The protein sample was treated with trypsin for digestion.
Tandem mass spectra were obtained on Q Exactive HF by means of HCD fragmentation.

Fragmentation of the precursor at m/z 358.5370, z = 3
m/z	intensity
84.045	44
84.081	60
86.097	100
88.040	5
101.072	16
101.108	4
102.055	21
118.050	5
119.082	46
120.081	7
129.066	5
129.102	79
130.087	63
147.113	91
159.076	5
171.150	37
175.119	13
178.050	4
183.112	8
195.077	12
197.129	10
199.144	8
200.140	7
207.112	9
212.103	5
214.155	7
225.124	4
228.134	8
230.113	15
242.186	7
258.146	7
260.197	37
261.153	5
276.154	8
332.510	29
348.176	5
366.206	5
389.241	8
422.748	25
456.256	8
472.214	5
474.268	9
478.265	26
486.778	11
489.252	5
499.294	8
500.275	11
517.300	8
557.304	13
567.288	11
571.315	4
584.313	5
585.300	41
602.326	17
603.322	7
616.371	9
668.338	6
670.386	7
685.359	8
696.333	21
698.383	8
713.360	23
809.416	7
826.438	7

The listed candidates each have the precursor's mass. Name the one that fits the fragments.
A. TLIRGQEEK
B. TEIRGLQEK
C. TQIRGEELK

Answer: C
Looking at matched b and y ions, we get 3 for A, 7 for B and 9 for C.

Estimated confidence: very strong
Matched peaks: 84.045 immonium E-H2O, 84.081 immonium K-NH3, 86.097 immonium L/I, 101.072 immonium Q, 101.108 immonium K, 102.055 immonium E, 129.102 y1-H2O, 130.087 y1-NH3, 147.113 y1, 212.103 b2-H2O, 230.113 b2, 242.186 y2-H2O, 260.197 y2, 366.206 y6²⁺, 389.241 y3, 422.748 y7²⁺, 456.256 IRGE internal, 472.214 RGEE internal, 478.265 y8-NH3²⁺, 486.778 y8²⁺, 499.294 b4, 500.275 y4-H2O, 668.338 b6-NH3, 685.359 b6